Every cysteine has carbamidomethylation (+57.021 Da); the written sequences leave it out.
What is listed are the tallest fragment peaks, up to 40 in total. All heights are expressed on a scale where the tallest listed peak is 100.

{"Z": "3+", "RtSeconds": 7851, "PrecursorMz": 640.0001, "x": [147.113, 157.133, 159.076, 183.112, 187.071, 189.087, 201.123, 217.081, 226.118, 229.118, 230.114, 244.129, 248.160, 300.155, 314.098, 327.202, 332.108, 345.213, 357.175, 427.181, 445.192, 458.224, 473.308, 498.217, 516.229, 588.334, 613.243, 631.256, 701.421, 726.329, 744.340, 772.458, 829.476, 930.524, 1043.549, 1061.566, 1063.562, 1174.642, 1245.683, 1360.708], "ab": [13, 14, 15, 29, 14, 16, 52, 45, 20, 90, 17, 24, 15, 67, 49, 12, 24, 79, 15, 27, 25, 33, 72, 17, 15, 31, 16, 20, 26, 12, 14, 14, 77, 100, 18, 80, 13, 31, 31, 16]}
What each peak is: 147.11 [y1] | 248.16 [y2] | 345.21 [y3] | 473.31 [y4] | 588.33 [y5] | 701.42 [y6] | 772.46 [y7] | 829.48 [y8] | 930.52 [y9] | 1061.57 [y10] | 1174.64 [y11] | 1245.68 [y12] | 1360.71 [y13] | 229.12 [b2] | 445.19 [b4] | 744.34 [b7] | 327.20 [y3-H2O] | 1043.55 [y10-H2O] | 427.18 [b4-H2O] | 726.33 [b7-H2O] | 201.12 [a2] | 159.08 [internal TG] | 187.07 [internal DA] | 189.09 [internal SE-CO] | 217.08 [internal SE] | 230.11 [internal TGA] | 244.13 [internal DK] | 300.16 [internal IDA] | 314.10 [internal DSE-H2O] | 332.11 [internal DSE] | 357.18 [internal GALD]
Sequence: IDSEIDALMTGALDKPTK - almost certain, 99%
Mods: none
Chemical formula: C82H140N20O30S
Theoretical neutral mass: 1916.9765 Da
Mass error: +1.0 ppm
Matched intensity: 86%
Precursor neutral mass: 1916.978 Da
Order not shown by the fragments: I1-D2, S3-E4

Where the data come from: Taxonomy: Schistosoma mansoni. Recorded for this sample: material: male head; time: adult, 45 days after mouse infection; sex: male. The digestion used trypsin.